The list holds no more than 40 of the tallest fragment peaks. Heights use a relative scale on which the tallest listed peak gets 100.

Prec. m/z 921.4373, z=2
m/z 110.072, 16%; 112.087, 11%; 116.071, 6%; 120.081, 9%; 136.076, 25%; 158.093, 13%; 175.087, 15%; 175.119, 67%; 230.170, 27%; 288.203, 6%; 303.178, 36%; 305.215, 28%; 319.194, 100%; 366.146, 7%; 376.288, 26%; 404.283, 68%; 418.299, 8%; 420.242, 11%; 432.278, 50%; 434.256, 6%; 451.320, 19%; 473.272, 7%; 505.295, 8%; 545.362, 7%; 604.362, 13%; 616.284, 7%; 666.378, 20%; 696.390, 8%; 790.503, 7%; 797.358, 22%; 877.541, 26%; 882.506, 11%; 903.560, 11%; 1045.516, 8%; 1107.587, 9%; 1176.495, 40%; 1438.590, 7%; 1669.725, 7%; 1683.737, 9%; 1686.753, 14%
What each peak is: y1 +R 175.119, y3 +GA 303.178, y6 +YW(ox)E 797.358, y9 +YSE 1176.495, y11 +FD 1438.590, b1 +(tmtpro)-V 404.283, b3 +FD 666.378, b6 +YSE 1045.516, y1-17 158.093, y5-18 616.284, a1 376.288, int. YW(ox) 366.146, imm. R-17 112.087, imm. F 120.081, imm. Y 136.076, whole tag 305.215
Possible identities:
#1 (tmtpro)-VFDYSEYW(ox)EGAR (toss-up, 40%)

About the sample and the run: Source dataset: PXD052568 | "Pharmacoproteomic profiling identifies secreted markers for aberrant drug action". Species of origin: Homo sapiens. The sample: strain: HepaRG. Digestion of the proteins employed trypsin.